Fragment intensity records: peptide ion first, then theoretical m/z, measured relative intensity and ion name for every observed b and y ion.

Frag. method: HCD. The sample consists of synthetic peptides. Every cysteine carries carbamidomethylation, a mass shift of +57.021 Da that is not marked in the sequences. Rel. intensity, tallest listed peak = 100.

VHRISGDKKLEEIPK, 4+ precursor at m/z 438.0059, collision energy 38
147.1128	40	y1
197.1215	5	b3++
237.1346	11	b2
244.1656	100	y2
297.1795	2	b5++
341.2016	1	b9+++
357.2496	5	y3
383.2037	6	b7++
393.2357	9	b3
421.9105	1	b11+++
428.7606	3	y7++
447.2512	3	b8++
464.9247	3	b12+++
486.2922	3	y4
492.8080	3	y8++
506.3198	1	b4
511.2987	4	b9++
550.6493	3	y14+++
567.8408	3	b10++
578.8323	3	y10++
593.3518	2	b5
615.3348	8	y5
622.3483	2	y11++
632.3621	3	b11++
650.3733	1	b6
696.8834	7	b12++
728.4189	7	y6
765.4002	11	b7
856.5139	2	y7
893.4952	4	b8
1021.5901	1	b9

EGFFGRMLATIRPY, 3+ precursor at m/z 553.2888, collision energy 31
182.0812	3	y1
187.0713	7	b2
279.1339	12	y2
325.1870	5	y5++
334.1397	3	b3
435.2350	9	y3
548.3191	21	y4
560.8184	4	y9++
589.3292	100	y10++
649.3668	45	y5
662.8633	78	y11++
720.4039	50	y6
736.3976	21	y12++
764.9083	17	y13++
825.3712	2	b7
833.4880	6	y7
964.5284	2	y8

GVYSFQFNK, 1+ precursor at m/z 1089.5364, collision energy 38
147.1128	40	y1
157.0972	56	b2
261.1557	100	y2
320.1605	67	b3
407.1925	45	b4
408.2242	70	y3
554.2609	7	b5
683.3511	13	y5
770.3832	6	y6
933.4465	3	y7

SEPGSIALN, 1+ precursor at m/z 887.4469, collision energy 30
133.0608	9	y1
246.1448	10	y2
317.1819	9	y3
458.1881	10	b5
571.2722	15	b6
642.3093	26	b7
671.3723	100	y7
755.3934	12	b8

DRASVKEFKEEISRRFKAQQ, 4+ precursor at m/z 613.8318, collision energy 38
147.0764	100	y1
272.1353	9	b2
275.1350	2	y2
343.1725	3	b3
393.7089	27	b7++
430.2045	33	b4
467.2431	6	b8++
474.2671	4	y4
529.2729	63	b5
531.2905	10	b9++
556.3057	10	y13+++
559.2969	5	b14+++
567.3306	11	y9++
599.3198	8	y14+++
631.8518	16	y10++
657.3679	37	b6
696.3731	60	y11++
726.7308	5	b18+++
760.4206	61	y12++
769.4170	13	b19+++
786.4105	17	b7
833.9548	62	y13++
898.4761	34	y14++
962.5236	6	y15++

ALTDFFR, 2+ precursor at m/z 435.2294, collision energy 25
175.1190	3	y1
185.1284	24	b2
286.1761	2	b3
322.1874	3	y2
343.1689	3	y5++
399.7109	2	y6++
469.2558	20	y3
584.2827	20	y4
685.3304	100	y5
798.4145	2	y6

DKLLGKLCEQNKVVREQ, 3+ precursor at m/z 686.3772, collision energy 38
147.0764	95	y1
244.1292	100	b2
357.2133	63	b3
432.2201	50	y3
470.2973	13	b4
531.2885	76	y4
630.3569	91	y5
645.3170	18	y10++
701.8590	28	y11++
758.4519	35	y6
765.9065	27	y12++
794.4172	44	y13++
850.9592	38	y14++
872.4948	49	y7
907.5013	19	y15++
1000.5534	32	y8
1129.5961	31	y9
1289.6267	37	y10
1402.7107	13	y11

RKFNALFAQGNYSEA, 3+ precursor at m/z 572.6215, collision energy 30
219.0975	13	y2
306.1296	10	y3
365.7216	2	b6++
439.2558	8	b7++
469.1929	2	y4
474.7743	13	b8++
538.8036	24	b9++
567.3143	15	b10++
617.3518	5	b5
624.3358	100	b11++
705.8675	29	b12++
730.4359	7	b6
749.3835	15	b13++
813.9048	7	b14++
877.5043	11	b7
948.5414	9	b8
1076.6000	6	b9
1133.6215	2	b10
1247.6643	5	b11

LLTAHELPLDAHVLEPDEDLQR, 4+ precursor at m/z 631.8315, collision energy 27
175.1190	12	y1
208.6344	5	y3++
227.1754	19	b2
266.1479	3	y4++
303.1775	26	y2
328.2231	2	b3
330.6692	2	y5++
333.1845	3	b6++
389.7265	3	b7++
416.2616	33	y3
436.7090	57	y7++
437.9067	2	b12+++
470.9295	2	b13+++
531.2885	50	y4
536.3191	4	b5
551.6384	2	b15+++
582.9601	7	y15+++
656.3564	22	b12++
660.3311	43	y5
665.3617	16	b6
675.8361	3	y11++
703.6882	3	b19+++
705.8906	26	b13++
709.3553	9	y18+++
711.3546	8	y12++
733.0343	3	y19+++
762.4327	28	b14++
766.7169	36	y20+++
768.8681	7	y13++
775.3581	21	y6
778.4457	22	b7
804.4116	14	y21+++
825.4101	4	y14++
826.9540	100	b15++
872.4108	32	y7
873.9365	21	y15++
930.4785	3	y16++
932.9938	21	b17++
994.9998	3	y17++
997.5151	3	b18++
1001.4534	7	y8
1055.0286	8	b19++
1103.6095	4	b10
1114.5375	11	y9
1174.6466	4	b11
1213.6060	3	y10

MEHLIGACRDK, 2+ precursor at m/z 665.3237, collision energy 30
147.1128	7	y1
398.1493	91	b3
418.2408	2	y3
466.7527	2	y8++
511.2333	58	b4
535.2822	87	y9++
592.2710	28	b10++
599.8035	15	y10++
624.3174	26	b5
649.3086	13	y5
706.3301	100	y6
819.4141	99	y7
932.4982	55	y8
1069.5571	9	y9
1183.5347	3	b10

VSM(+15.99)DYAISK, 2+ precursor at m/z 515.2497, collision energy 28
147.1128	9	y1
187.1077	29	b2
234.1448	39	y2
334.1431	2	b3
347.2289	13	y3
418.2660	14	y4
422.1995	24	y7++
449.1701	4	b4
465.7155	73	y8++
581.3293	22	y5
612.2334	2	b5
683.2705	4	b6
696.3563	65	y6
796.3546	2	b7
843.3917	61	y7
930.4237	100	y8